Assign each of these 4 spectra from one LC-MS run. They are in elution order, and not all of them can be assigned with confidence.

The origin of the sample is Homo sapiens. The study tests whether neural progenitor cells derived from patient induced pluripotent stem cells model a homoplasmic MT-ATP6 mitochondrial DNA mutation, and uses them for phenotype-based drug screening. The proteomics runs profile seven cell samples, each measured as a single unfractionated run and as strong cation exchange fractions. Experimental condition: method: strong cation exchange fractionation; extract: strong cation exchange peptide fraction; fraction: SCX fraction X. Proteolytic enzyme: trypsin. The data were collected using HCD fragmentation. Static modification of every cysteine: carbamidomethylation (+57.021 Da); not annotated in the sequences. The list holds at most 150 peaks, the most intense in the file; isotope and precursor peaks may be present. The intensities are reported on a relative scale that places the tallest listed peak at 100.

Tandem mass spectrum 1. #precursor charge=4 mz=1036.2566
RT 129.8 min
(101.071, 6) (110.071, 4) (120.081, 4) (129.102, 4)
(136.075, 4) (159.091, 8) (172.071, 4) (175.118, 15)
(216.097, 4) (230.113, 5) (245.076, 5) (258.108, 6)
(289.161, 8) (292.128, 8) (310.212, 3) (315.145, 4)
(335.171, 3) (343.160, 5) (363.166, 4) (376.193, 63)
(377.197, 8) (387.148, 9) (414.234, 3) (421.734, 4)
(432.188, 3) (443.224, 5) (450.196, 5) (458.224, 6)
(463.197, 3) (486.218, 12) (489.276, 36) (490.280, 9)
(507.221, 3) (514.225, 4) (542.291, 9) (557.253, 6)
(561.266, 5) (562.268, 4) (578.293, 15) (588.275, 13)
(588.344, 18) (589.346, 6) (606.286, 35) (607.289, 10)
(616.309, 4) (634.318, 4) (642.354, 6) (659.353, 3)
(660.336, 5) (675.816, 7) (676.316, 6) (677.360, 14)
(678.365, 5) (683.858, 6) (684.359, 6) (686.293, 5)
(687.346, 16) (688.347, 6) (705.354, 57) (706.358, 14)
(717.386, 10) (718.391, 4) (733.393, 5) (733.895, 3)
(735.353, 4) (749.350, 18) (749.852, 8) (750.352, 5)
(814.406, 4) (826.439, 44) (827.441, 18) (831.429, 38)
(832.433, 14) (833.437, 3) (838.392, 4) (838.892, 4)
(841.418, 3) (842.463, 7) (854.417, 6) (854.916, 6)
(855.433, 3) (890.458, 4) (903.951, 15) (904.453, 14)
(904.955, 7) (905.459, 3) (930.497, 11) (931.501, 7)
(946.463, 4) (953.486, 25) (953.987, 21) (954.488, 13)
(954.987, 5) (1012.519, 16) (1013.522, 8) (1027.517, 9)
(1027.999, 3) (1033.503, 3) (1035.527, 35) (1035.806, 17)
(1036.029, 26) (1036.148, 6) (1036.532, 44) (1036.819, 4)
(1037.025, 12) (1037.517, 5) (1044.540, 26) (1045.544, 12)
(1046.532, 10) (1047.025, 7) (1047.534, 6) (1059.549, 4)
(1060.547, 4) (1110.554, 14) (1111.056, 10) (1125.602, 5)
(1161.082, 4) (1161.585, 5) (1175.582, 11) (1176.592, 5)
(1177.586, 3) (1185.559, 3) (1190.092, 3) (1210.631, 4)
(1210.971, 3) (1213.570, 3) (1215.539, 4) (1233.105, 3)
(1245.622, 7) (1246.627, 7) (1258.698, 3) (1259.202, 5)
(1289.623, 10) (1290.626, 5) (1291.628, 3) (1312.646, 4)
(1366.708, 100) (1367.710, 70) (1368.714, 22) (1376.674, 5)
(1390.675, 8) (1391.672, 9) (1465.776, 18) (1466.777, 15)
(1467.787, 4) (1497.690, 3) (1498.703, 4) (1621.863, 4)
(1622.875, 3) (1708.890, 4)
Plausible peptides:
1. AADEVAEGKLNDHFPLVVWQTGSGTQTNMNVNEVISNR picked at isotope +1, probability 0.90
Mods: none
Assignments: 175.118 is y_1; 289.161 is y_2; 376.193 is y_3; 489.276 is y_4; 588.344 is y_5; 717.386 is y_6; 831.429 is y_7; 930.497 is y_8; 1044.540 is y_9; 1175.582 is y_10; 1289.623 is y_11; 1390.675 is y_12; 258.108 is b_3; 387.148 is b_4; 486.218 is b_5; 557.253 is b_6; 686.293 is b_7; 1213.570 is b_12; 675.816 is b_13(2+); 1497.690 is b_14; 749.350 is b_14(2+); 854.417 is b_16(2+); 903.951 is b_17(2+); 953.486 is b_18(2+); 1046.532 is b_19(2+); 1110.554 is b_20(2+); 1161.082 is b_21(2+); 1233.105 is b_23(2+); 841.418 is b_24(3+); 814.406 is y_7-NH3; 1027.517 is y_9-NH3; 230.113 is a_3; 458.224 is a_5; 216.097 is internal-TN; 245.076 is internal-DE; 310.212 is internal-PLV; 315.145 is internal-WQ; 343.160 is internal-LND; 414.234 is internal-VISN; 101.071 is Q immonium; 110.071 is H immonium; 120.081 is F immonium; 159.091 is W immonium; 377.197 is y_3+i; 490.280 is y_4+i; 589.346 is y_5+i; 676.316 is b_13(2+)+i; 718.391 is y_6+i; 749.852 is b_14(2+)+i; 750.352 is b_14(2+)+2i; 832.433 is y_7+i; 833.437 is y_7+2i; 854.916 is b_16(2+)+i; 904.453 is b_17(2+)+i; 904.955 is b_17(2+)+2i; 905.459 is b_17(2+)+3i; 931.501 is y_8+i; 953.987 is b_18(2+)+i; 954.488 is b_18(2+)+2i; 954.987 is b_18(2+)+3i; 1045.544 is y_9+i; 1047.025 is b_19(2+)+i; 1047.534 is b_19(2+)+2i; 1111.056 is b_20(2+)+i; 1161.585 is b_21(2+)+i; 1176.592 is y_10+i; 1177.586 is y_10+2i; 1290.626 is y_11+i; 1291.628 is y_11+2i; 1391.672 is y_12+i; 1498.703 is b_14+i
Apparently also in the isolation window: YGAASGVVPGSLWPSPEQLR, charge 2, m/z 1036.03; its peaks: 292.128 is b_3; 363.166 is b_4; 450.196 is b_5; 507.221 is b_6; 606.286 is b_7; 642.354 is y_5; 705.354 is b_8; 826.439 is y_7; 946.463 is b_11; 1012.519 is y_8; 1059.549 is b_12; 1125.602 is y_9; 1245.622 is b_13; 1366.708 is y_12; 1465.776 is y_13; 1621.863 is y_15; 1708.890 is y_16

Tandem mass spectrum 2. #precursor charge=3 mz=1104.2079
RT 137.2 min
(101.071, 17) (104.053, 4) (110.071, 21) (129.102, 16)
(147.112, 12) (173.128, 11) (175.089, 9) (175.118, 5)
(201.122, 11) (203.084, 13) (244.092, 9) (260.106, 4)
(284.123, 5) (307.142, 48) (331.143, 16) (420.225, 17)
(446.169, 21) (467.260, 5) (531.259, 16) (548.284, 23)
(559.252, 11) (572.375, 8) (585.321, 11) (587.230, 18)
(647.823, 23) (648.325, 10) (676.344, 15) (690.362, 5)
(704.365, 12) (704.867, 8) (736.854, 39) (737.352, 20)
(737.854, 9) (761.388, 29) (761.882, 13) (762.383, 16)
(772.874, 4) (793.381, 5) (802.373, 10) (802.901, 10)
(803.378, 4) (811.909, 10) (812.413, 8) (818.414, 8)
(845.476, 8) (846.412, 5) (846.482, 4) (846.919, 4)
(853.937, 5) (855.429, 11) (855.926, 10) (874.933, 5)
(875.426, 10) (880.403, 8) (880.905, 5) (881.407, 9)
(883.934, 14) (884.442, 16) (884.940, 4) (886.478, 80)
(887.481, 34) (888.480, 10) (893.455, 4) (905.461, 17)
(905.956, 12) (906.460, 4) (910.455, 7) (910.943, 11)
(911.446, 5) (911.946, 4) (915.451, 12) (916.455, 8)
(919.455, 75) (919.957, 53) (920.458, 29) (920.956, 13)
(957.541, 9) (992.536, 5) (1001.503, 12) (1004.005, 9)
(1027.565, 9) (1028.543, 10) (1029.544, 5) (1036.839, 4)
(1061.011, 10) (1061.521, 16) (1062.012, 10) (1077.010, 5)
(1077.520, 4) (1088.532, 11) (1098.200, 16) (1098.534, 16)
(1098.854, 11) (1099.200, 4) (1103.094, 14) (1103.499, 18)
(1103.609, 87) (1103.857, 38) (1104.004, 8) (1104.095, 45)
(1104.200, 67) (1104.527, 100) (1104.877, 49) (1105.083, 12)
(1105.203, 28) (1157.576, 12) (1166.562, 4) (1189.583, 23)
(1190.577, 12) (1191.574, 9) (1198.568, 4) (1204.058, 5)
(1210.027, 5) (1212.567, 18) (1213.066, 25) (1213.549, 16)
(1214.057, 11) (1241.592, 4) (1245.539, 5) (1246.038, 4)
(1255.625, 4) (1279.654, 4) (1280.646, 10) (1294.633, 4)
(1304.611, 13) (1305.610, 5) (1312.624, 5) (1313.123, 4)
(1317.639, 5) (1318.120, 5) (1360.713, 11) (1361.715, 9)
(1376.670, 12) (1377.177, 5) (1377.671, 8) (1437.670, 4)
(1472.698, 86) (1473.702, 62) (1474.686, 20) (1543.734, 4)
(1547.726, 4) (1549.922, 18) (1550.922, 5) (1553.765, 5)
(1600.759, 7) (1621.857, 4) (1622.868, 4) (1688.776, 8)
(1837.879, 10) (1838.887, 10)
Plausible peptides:
1. MAQDLKDIIEHLNTSGAPADTSDPLQQICK picked at isotope +1, probability 0.90
Mods: only the fixed ones
Assignments: 147.112 is y_1; 307.142 is y_2; 420.225 is y_3; 548.284 is y_4; 676.344 is y_5; 886.478 is y_7; 1001.503 is y_8; 1088.532 is y_9; 1189.583 is y_10; 1304.611 is y_11; 1472.698 is y_13; 736.854 is y_13(2+); 1543.734 is y_14; 1600.759 is y_15; 1077.010 is y_20(2+); 203.084 is b_2; 331.143 is b_3; 446.169 is b_4; 559.252 is b_5; 802.373 is b_7; 915.451 is b_8; 1028.543 is b_9; 1157.576 is b_10; 1294.633 is b_11; 647.823 is b_11(2+); 704.365 is b_12(2+); 761.388 is b_13(2+); 811.909 is b_14(2+); 855.429 is b_15(2+); 883.934 is b_16(2+); 919.455 is b_17(2+); 1061.011 is b_20(2+); 1212.567 is b_23(2+); 1317.639 is b_25(2+); 129.102 is y_1-H2O; 531.259 is y_4-NH3; 802.901 is b_14-H2O(2+); 874.933 is b_16-H2O(2+); 875.426 is b_16-NH3(2+); 910.455 is b_17-H2O(2+); 910.943 is b_17-NH3(2+); 175.089 is a_2; 1098.200 is prec-NH3(3+); 244.092 is internal-QD; 284.123 is internal-PAD; 467.260 is internal-PLQQ; 587.230 is internal-PADTSD; 101.071 is Q immonium; 104.053 is M immonium; 110.071 is H immonium; 648.325 is b_11(2+)+i; 704.867 is b_12(2+)+i; 737.352 is y_13(2+)+i; 737.854 is y_13(2+)+2i; 803.378 is b_7+i; 812.413 is b_14(2+)+i; 855.926 is b_15(2+)+i; 884.442 is b_16(2+)+i; 884.940 is b_16(2+)+2i; 887.481 is y_7+i; 888.480 is y_7+2i; 911.446 is b_17-NH3(2+)+i; 911.946 is b_17-NH3(2+)+2i; 916.455 is b_8+i; 919.957 is b_17(2+)+i; 920.458 is b_17(2+)+2i; 920.956 is b_17(2+)+3i; 1029.544 is b_9+i; 1061.521 is b_20(2+)+i; 1077.520 is y_20(2+)+i; 1098.534 is prec-NH3(3+)+i; 1190.577 is y_10+i; 1191.574 is y_10+2i; 1213.066 is b_23(2+)+i; 1305.610 is y_11+i; 1473.702 is y_13+i

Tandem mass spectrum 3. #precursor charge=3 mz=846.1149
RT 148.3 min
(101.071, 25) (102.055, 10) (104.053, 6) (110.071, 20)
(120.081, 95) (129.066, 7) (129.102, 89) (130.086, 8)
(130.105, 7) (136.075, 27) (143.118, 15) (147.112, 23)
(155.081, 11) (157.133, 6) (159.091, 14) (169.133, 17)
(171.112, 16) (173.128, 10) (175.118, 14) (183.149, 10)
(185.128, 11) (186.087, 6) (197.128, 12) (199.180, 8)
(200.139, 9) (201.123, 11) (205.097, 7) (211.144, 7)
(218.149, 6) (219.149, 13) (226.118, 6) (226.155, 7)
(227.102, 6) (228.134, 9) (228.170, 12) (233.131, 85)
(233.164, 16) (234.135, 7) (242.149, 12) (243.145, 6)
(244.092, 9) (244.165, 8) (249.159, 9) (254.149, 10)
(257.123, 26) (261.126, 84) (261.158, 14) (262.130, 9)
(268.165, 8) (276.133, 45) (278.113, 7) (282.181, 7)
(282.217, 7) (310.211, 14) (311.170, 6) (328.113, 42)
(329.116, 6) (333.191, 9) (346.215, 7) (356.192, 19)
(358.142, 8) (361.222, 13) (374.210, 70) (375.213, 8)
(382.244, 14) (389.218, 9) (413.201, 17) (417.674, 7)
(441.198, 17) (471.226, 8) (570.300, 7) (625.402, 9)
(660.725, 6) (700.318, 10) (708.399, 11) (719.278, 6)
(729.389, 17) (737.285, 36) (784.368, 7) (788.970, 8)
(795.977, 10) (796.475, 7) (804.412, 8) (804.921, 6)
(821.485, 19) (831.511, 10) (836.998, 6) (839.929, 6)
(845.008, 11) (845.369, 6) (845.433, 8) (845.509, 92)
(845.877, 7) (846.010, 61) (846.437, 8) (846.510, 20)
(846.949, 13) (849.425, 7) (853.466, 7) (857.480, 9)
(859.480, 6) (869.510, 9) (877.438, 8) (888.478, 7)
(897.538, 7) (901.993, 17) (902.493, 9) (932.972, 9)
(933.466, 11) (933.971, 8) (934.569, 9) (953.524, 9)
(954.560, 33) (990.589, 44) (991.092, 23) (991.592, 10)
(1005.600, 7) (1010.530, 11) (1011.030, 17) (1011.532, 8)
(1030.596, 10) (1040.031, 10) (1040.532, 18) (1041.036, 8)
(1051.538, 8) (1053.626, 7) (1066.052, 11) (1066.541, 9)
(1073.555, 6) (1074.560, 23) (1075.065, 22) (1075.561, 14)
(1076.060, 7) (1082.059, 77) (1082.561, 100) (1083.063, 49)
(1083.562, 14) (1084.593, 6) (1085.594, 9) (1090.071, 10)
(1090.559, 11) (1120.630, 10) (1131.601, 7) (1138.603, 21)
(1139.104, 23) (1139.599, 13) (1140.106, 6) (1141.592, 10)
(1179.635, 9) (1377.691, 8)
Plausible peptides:
1. AGFIQDTSLILYEEVKPNLTER, probability 0.75
Assignments: 175.118 is y_1; 729.389 is y_6; 857.480 is y_7; 1085.594 is y_9; 1377.691 is y_11; 1010.530 is y_17(2+); 1074.560 is y_18(2+); 129.066 is b_2; 276.133 is b_3; 389.218 is b_4; 356.192 is y_6-H2O(2+); 1066.052 is y_18-NH3(2+); 101.071 is a_2; 361.222 is a_4; 102.055 is E immonium; 120.081 is F immonium; 136.075 is Y immonium; 1011.030 is y_17(2+)+i; 1011.532 is y_17(2+)+2i; 1075.065 is y_18(2+)+i; 1075.561 is y_18(2+)+2i; 1076.060 is y_18(2+)+3i

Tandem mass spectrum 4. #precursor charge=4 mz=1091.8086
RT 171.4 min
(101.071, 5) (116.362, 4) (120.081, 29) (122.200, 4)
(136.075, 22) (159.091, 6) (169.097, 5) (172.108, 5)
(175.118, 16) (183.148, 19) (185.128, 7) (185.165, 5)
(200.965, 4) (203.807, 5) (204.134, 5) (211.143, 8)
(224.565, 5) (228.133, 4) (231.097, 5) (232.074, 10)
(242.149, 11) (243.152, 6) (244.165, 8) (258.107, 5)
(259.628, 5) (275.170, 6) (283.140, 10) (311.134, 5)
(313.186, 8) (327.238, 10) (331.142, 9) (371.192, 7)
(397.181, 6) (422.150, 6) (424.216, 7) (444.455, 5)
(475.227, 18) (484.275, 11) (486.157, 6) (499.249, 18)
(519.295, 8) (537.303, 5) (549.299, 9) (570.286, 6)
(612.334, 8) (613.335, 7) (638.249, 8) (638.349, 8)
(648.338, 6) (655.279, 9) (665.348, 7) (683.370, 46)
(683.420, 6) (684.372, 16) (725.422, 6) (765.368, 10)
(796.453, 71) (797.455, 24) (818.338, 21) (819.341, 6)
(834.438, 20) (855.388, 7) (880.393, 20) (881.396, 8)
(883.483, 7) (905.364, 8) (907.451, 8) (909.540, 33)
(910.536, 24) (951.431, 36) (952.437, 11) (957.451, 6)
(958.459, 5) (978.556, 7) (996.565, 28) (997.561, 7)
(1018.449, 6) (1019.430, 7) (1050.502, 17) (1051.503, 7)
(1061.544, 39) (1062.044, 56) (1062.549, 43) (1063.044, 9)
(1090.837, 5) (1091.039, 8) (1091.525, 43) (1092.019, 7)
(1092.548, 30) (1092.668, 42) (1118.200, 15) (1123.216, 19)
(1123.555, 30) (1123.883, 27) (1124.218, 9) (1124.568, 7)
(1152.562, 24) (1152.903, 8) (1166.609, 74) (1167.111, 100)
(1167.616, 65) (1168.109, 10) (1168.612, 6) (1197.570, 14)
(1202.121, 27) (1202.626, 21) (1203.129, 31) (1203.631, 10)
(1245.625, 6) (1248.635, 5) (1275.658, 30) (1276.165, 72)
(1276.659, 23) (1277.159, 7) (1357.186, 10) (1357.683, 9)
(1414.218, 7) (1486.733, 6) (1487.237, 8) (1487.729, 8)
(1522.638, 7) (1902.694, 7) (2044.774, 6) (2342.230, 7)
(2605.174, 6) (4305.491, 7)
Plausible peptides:
1. LAGLEQAILSPGQNSGNYFAPIPLEDHAENKVDILEMLQK picked at isotope +1, probability 0.30
2. LAGLEQAILSPGQNSGN(deam)YFAPIPLEDHAENKVDILEMLQK, probability 0.25
3. LAGLEQAILSPGQN(deam)SGNYFAPIPLEDHAENKVDILEMLQK, probability 0.20
4. LAGLEQAILSPGQ(deam)NSGNYFAPIPLEDHAENKVDILEMLQK, probability 0.15
Assignments, assuming the first: 275.170 is y_2; 519.295 is y_4; 648.338 is y_5; 834.438 is y_14(2+); 1061.544 is y_18(2+); 1166.609 is y_20(2+); 1202.121 is y_21(2+); 1275.658 is y_22(2+); 1357.186 is y_23(2+); 1414.218 is y_24(2+); 1123.216 is y_30(3+); 185.128 is b_2; 242.149 is b_3; 484.275 is b_5; 612.334 is b_6; 683.370 is b_7; 796.453 is b_8; 909.540 is b_9; 996.565 is b_10; 978.556 is b_10-H2O; 169.097 is internal-AP; 183.148 is internal-PI-CO; 211.143 is internal-PI; 258.107 is internal-EQ; 283.140 is internal-PGQ; 313.186 is internal-QAI; 371.192 is internal-LEQ; 397.181 is internal-PGQN; 665.348 is internal-PIPLED; 101.071 is Q immonium; 120.081 is F immonium; 136.075 is Y immonium; 613.335 is b_6+i; 684.372 is b_7+i; 797.455 is b_8+i; 910.536 is b_9+i; 997.561 is b_10+i; 1062.044 is y_18(2+)+i; 1062.549 is y_18(2+)+2i; 1063.044 is y_18(2+)+3i; 1123.555 is y_30(3+)+i; 1123.883 is y_30(3+)+2i; 1124.218 is y_30(3+)+3i; 1167.111 is y_20(2+)+i; 1167.616 is y_20(2+)+2i; 1168.109 is y_20(2+)+3i; 1202.626 is y_21(2+)+i; 1203.129 is y_21(2+)+2i; 1203.631 is y_21(2+)+3i; 1276.165 is y_22(2+)+i; 1276.659 is y_22(2+)+2i; 1277.159 is y_22(2+)+3i; 1357.683 is y_23(2+)+i